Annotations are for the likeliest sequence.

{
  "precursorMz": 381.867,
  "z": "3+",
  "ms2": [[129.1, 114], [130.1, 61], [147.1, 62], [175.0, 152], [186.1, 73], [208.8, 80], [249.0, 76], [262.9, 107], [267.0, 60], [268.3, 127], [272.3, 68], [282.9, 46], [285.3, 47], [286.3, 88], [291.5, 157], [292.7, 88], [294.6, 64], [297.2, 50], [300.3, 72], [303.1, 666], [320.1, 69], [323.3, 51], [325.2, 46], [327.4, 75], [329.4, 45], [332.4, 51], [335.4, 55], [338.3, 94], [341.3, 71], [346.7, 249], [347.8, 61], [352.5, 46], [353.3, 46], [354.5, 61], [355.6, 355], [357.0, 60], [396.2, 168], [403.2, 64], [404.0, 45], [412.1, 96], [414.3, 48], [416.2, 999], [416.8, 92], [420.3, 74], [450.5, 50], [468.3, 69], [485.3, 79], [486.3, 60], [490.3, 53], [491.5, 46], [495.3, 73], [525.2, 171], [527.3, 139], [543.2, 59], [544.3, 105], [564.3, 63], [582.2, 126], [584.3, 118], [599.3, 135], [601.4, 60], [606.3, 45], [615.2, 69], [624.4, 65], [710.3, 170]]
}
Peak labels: {"y_1+": 175.0, "y_2+": 303.1, "y_3+": 416.2, "y_3++": 208.8, "y_4+": 544.3, "b_4+": 543.2, "b_8++": 485.3, "y_4-NH3+": 527.3, "y_5-NH3+": 584.3, "b_3-H2O+": 396.2, "b_4-H2O+": 525.2, "b_5-H2O+": 582.2, "b_6-H2O+": 710.3, "b_6-H2O++": 355.6, "b_7-H2O++": 412.1}
Likeliest peptide: ERQEGQLQR
Confidence: high
Elemental formula: C45H78N18O17
Explained intensity: 50%
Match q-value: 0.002
Species: Mus musculus
Stretches of unproven order: E1-E4

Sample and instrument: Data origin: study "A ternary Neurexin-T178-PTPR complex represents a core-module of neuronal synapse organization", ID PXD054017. Species listed for the study: Mus musculus and Rattus norvegicus. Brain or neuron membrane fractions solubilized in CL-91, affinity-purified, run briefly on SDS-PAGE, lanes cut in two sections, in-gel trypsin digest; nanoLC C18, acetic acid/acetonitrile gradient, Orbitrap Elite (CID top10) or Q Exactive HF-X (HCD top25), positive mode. Experimental condition: material: brain membrane fraction; treatment: affinity purification with anti-NRX1A; method: Orbitrap Elite, CID top10. Digestion enzyme: trypsin. Fragment masses are of low resolution, good to about 0.5 m/z.